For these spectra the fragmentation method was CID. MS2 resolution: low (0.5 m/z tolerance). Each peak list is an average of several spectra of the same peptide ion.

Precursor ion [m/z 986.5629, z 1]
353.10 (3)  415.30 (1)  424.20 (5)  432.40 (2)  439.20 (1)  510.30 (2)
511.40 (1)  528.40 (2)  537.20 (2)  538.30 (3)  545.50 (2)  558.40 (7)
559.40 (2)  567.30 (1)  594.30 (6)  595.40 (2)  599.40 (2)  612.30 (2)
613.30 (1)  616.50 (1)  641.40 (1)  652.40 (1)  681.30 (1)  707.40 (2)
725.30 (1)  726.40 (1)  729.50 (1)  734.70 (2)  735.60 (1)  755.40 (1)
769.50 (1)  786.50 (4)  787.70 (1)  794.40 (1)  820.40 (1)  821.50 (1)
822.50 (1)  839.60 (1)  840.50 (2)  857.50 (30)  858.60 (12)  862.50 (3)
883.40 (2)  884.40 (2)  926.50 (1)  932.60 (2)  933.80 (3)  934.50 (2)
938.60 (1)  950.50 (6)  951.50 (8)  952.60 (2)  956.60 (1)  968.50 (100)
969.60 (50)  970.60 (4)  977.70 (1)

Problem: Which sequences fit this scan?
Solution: EAGLALGLSR, firm, 99%

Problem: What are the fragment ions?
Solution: 968.50 (prec-H2O); 857.50 (y9); 858.60 (y9 isotope); 594.30 (b7-H2O); 424.20 (b5-H2O); 786.50 (y8); 707.40 (b8-H2O); 595.40 (b7-H2O isotope)

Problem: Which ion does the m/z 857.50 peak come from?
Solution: mz=857.50; ion=y9; description=the last 9 residues (AGLALGLSR), charge 1+

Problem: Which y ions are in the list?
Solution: y8 and y9.